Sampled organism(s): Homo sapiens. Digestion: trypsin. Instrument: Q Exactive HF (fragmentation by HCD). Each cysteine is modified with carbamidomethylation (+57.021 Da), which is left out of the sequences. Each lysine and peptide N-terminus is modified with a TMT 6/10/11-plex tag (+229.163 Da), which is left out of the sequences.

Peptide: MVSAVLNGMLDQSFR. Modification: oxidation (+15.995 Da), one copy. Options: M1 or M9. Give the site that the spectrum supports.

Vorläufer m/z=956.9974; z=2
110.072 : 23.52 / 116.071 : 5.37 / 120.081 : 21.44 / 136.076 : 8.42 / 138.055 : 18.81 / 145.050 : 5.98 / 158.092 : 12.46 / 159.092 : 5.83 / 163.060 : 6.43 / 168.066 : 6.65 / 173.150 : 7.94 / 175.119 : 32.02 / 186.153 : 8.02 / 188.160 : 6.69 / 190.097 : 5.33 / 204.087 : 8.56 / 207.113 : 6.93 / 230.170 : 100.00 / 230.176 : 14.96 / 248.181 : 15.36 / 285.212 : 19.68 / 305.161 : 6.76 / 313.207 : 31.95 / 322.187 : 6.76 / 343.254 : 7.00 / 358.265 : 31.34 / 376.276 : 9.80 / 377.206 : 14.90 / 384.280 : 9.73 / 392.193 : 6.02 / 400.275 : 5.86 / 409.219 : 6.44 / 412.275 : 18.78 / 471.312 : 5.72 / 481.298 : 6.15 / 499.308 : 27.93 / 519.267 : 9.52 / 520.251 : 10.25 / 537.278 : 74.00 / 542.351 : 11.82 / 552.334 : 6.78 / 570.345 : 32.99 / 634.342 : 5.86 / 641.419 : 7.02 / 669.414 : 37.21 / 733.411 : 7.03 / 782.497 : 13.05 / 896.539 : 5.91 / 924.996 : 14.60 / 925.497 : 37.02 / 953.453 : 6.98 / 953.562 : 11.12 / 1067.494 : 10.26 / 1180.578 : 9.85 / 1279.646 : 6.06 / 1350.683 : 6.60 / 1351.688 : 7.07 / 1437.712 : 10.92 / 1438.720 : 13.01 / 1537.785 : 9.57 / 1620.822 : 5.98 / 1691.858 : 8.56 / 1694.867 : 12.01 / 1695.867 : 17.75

Result: site M1, M(+15.99)VSAVLNGMLDQSFR. Judged by b1 at 377.206, y9 at 1067.494 and y13 at 1437.712, the fit is to M1 and not to M9.

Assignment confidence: 99%
Ion assignments:
175.119 y1
322.187 y2
409.219 y3
537.278 y4
953.453 y8
1067.494 y9
1180.578 y10
1279.646 y11
1350.683 y12
1437.712 y13
377.206 b1
634.342 b4
733.411 b5
158.092 y1-NH3
305.161 y2-NH3
392.193 y3-NH3
519.267 y4-H2O
520.251 y4-NH3
412.275 b2-CH4SO
499.308 b3-CH4SO
570.345 b4-CH4SO
669.414 b5-CH4SO
782.497 b6-CH4SO
896.539 b7-CH4SO
953.562 b8-CH4SO
924.996 precursor-CH4SO^2
120.081 F immonium
230.170 intact tag
1351.688 y12 M+1
1438.720 y13 M+1